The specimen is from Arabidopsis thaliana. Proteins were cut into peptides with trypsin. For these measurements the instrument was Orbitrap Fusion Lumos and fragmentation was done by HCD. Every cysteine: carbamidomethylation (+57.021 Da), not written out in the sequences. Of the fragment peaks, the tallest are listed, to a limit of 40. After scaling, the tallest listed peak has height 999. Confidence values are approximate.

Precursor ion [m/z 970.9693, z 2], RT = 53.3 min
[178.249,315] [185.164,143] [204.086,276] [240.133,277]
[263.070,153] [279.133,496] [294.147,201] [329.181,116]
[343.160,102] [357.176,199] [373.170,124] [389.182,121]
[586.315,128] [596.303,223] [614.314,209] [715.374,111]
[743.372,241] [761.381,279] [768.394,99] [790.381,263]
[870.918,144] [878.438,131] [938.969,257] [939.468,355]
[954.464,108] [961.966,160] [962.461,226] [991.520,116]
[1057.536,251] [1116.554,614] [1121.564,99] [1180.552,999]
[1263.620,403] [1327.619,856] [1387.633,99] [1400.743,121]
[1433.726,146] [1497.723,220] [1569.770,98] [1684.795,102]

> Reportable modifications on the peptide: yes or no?
Yes, report oxidation on M16.

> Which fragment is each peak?
294.147 y2 +M[+15.9949]K
768.394 y6
954.464 y8 +AD
1180.552 y10 +PE
1327.619 y11 +F
1497.723 y13 +GI
373.170 b3 +EKD
614.314 b6 +AGI
761.381 b7 +F
1387.633 b13
1116.554 y10-CH4SO
1263.620 y11-CH4SO
1433.726 y13-CH4SO
240.133 b2-H2O
596.303 b6-H2O
743.372 b7-H2O
586.315 a6
938.969 precursor-CH4SO++
961.966 precursor-H2O++
962.461 precursor-NH3++
357.176 DAGI internal
939.468 precursor-CH4SO++ isotope

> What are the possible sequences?
- EKDAGIFPEADVDLFM[+15.9949]K (firm)

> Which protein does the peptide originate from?
ABC transporter G family member 35 (ABCG35, Q7PC86), residues 287 to 303; the same sequence is also encoded elsewhere (other genes: 5).

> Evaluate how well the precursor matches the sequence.
By calculation the m/z is 970.9691, which means an error of +0.2 ppm.